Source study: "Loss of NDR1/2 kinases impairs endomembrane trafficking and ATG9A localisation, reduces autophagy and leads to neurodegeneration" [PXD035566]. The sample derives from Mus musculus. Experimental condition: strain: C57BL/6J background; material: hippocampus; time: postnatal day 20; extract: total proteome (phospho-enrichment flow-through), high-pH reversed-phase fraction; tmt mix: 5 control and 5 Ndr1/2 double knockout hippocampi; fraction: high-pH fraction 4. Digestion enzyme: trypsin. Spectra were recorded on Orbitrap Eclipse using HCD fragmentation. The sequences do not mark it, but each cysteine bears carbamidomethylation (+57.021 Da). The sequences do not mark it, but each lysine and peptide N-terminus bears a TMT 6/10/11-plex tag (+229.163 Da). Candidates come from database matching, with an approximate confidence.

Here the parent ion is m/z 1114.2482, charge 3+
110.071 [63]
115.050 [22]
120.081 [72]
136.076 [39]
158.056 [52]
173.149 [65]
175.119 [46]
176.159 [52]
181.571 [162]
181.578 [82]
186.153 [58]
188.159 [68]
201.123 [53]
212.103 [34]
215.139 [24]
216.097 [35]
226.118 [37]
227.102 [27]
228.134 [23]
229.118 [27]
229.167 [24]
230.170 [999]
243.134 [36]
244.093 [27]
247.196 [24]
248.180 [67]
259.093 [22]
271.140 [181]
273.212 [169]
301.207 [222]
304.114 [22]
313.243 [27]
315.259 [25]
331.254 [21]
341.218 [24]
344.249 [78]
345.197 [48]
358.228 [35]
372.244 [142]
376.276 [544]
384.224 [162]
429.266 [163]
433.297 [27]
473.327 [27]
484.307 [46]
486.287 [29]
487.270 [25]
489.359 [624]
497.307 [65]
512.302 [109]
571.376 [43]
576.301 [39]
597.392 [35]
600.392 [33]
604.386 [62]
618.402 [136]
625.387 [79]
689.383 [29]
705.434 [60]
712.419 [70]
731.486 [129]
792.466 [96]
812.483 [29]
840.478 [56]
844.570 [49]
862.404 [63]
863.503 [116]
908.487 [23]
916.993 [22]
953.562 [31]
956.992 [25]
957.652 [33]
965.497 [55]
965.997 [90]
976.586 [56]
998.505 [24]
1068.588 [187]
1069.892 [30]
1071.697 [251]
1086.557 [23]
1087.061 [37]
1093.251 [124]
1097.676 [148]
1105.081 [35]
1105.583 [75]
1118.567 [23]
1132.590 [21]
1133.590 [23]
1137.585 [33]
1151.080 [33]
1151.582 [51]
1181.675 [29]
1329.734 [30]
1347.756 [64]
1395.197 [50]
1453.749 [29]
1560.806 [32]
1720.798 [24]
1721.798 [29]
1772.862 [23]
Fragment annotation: 376.276 (y1 +K), 489.359 (y2 +L), 604.386 (y3 +D), 705.434 (y4 +T), 792.466 (y5 +S), 863.503 (y6 +A), 976.586 (y7 +I), 1347.756 (y10 +LEE), 1105.081 (y17^2), 301.207 (b1 +A), 372.244 (b2 +A), 429.266 (b3 +G), 576.301 (b4 +M[+15.9949]), 689.383 (b5 +L), 1132.590 (b9), 1118.567 (b18^2), 1329.734 (y10-H2O), 965.997 (y15-H2O^2), 512.302 (b4-CH4SO), 625.387 (b5-CH4SO), 712.419 (b6-CH4SO), 840.478 (b7-CH4SO), 953.562 (b8-CH4SO), 1068.588 (b9-CH4SO), 1181.675 (b10-CH4SO), 273.212 (a1), 344.249 (a2), 304.114 (internal STD), 120.081 (F immonium), 230.170 (tag ion), 1105.583 (y17^2 M+1), 1133.590 (b9 M+1)
Call: AAGM[+15.9949]LSQLDLFSRNEDLEEIASTDLK, probability 99%
PTMs: oxidation on M4
Formula: C138[13C]8H240N34[15N]2O50S
Monoisotopic mass: 3339.7274 Da
Backbone bonds with an ion: 15 of 25
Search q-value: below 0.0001